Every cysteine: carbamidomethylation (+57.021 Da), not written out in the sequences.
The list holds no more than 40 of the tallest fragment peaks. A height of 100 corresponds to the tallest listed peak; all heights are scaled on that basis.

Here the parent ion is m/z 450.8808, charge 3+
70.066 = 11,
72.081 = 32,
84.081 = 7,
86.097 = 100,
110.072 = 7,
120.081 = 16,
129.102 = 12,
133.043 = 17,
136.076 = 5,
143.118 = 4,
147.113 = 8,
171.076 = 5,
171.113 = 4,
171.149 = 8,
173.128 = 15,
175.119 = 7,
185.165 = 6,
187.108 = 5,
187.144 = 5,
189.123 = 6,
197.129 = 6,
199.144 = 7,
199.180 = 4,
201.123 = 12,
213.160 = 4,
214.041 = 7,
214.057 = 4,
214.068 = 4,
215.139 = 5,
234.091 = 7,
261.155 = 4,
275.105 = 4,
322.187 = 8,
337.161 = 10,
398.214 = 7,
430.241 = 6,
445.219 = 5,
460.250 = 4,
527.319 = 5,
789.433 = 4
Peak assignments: y1 +K at 147.113; y2 +N at 261.155; y3 +H at 398.214; y7 2+ at 445.219; y1-H2O at 129.102; a1 at 133.043; a2 at 234.091; int. SI-CO at 173.128; int. SI at 201.123; imm(K-NH3) at 84.081; imm(L/I) at 86.097; imm(H) at 110.072; imm(F) at 120.081
Interpretation: CTSIACFLHNK (strong)
Modifications: only the fixed ones
Elemental formula: C57H91N17O17S2
Matched intensity: 54%
Bonds covered: 4 of 10
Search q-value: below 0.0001
Precursor neutral mass: 1349.621 Da
Order taken from the database: C1-I4, A5-L8

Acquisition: The sample originates from Cryptococcus neoformans VNI. Experimental condition: strain: clinical isolate 2807 (VNI); material: cytoplasmic protein extract of yeast cells; medium: minimal medium. Protease for the digest: trypsin. The measurements were made on Q Exactive HF.